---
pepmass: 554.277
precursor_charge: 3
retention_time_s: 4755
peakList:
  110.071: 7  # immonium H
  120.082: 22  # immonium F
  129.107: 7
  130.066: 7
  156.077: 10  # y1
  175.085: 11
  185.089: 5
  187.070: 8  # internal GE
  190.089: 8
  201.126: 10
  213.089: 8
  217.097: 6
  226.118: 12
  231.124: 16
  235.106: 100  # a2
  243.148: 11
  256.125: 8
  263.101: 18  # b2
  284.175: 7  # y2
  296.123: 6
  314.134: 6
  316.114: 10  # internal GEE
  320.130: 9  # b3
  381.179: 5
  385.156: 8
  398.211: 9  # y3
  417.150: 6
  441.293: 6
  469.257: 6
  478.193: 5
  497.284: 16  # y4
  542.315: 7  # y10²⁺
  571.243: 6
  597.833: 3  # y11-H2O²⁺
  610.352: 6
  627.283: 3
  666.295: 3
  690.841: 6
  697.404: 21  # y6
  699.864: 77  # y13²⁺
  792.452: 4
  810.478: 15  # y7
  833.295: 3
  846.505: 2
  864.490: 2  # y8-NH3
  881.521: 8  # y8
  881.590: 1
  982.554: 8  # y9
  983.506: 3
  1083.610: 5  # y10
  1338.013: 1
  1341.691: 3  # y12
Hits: {"DFGEETTALSIVNKH": 0.99}
Calculated monoisotopic mass: 1659.8104 Da
Backbone bonds with an ion: 11 of 14
Measured neutral mass: 1659.809 Da
Stretches of unproven order: D1-F2, S10-I11

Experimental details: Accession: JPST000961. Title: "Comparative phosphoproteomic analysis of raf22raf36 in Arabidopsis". Source organism: Arabidopsis thaliana. Digestion: trypsin. Note that the instrument was TripleTOF 5600.